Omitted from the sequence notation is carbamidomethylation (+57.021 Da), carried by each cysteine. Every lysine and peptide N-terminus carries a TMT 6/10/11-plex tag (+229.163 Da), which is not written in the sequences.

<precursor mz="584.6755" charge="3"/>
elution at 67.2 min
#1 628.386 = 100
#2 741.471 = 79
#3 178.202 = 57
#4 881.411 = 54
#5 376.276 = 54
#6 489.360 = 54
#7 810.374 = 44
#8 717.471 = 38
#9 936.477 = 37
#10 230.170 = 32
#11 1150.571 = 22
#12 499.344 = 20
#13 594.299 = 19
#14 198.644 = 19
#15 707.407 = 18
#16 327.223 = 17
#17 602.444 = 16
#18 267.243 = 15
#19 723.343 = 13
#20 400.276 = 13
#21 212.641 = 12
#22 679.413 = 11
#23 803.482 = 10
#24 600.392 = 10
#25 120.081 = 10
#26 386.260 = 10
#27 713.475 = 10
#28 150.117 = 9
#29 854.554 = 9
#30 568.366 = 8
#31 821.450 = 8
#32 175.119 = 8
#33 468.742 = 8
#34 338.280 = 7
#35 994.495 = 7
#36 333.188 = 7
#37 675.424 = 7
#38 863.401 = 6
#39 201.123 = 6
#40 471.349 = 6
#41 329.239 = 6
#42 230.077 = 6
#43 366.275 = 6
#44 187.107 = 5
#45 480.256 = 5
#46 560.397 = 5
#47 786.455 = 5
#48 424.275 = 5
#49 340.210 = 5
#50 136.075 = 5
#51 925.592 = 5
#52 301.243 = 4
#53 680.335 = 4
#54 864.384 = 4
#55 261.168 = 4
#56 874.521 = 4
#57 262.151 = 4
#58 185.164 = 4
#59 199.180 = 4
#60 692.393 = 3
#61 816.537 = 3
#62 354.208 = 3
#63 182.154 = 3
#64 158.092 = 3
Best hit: PPPWNDVDILK
Probability correct: 99%
Formula: C77[13C]8H132N16[15N]2O21; Monoisotopic mass: 1751.0024 Da; Share of listed intensity explained: 32%; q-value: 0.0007; From protein: NADH dehydrogenase [ubiquinone] iron-sulfur protein 2, mitochondrial (Ndufs2, Q91WD5); Measured neutral mass: 1751.005 Da
Peak assignments: 230.17 (tag ion), 327.22 (b1), 376.28 (y1), 424.28 (b2), 471.35 (y2-H2O), 489.36 (y2), 602.44 (y3), 679.41 (a4), 707.41 (b4), 717.47 (y4), 816.54 (y5), 821.45 (b5), 936.48 (b6), 1150.57 (b8)

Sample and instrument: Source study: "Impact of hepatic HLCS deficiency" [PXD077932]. Taxonomy: Mus musculus. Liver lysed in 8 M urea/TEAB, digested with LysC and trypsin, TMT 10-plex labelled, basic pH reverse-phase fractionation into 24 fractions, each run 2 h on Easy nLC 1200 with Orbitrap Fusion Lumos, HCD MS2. Conditions of this sample: run type: fraction series; material: liver; genotype: Hlcs floxed; time: 24 h fasted; tmt mix: eGFP-injected control and iCre-injected Hlcs liver knockout; fraction: 7. Proteins were subjected to digestion with trypsin. Run on Orbitrap Fusion Lumos, fragmented with HCD.